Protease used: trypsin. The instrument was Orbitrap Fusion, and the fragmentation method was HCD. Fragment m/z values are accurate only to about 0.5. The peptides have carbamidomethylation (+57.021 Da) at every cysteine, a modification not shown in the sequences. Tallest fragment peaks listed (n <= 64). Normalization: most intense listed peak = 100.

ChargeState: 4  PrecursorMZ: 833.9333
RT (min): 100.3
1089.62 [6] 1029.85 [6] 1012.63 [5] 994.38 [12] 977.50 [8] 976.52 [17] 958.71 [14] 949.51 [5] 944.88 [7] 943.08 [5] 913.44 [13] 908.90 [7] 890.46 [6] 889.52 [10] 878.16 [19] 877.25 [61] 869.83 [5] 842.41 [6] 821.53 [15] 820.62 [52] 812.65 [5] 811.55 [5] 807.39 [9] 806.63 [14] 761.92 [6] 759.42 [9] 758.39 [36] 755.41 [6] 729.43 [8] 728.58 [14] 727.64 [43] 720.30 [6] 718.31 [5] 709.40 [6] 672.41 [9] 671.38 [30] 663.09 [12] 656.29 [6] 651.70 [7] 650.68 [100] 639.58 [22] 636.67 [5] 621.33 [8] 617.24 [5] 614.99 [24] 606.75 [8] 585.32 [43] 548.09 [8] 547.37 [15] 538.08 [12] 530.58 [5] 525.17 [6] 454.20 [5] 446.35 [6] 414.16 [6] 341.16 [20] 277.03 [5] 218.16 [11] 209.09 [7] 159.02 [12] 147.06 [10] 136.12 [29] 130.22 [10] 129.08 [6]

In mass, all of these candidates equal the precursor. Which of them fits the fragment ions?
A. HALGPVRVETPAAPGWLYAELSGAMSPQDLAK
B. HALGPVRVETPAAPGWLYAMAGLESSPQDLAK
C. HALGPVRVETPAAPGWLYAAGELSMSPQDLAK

Candidate C: HALGPVRVETPAAPGWLYAAGELSMSPQDLAK.

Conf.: 0.99
Marked peaks: 147.06 [y1] | 218.16 [y2] | 446.35 [y4] | 671.38 [y6] | 758.39 [y7] | 889.52 [y8] | 976.52 [y9] | 1089.62 [y10] | 709.40 [y14^2+] | 209.09 [b2] | 614.99 [b12^2+] | 650.68 [b13^2+] | 727.64 [b15^2+] | 820.62 [b16^2+] | 877.25 [b17^2+] | 585.32 [b17^3+] | 958.71 [b18^2+] | 639.58 [b18^3+] | 994.38 [b19^2+] | 663.09 [b19^3+] | 1029.85 [b20^2+] | 129.08 [y1-H2O] | 811.55 [b16-H2O^2+] | 949.51 [b18-H2O^2+] | 547.37 [a6 or b16^3+] | 136.12 [Imm-Y] | 159.02 [Imm-W] | 672.41 [y6 isotope] | 759.42 [y7 isotope] | 890.46 [y8 isotope] | 977.50 [y9 isotope]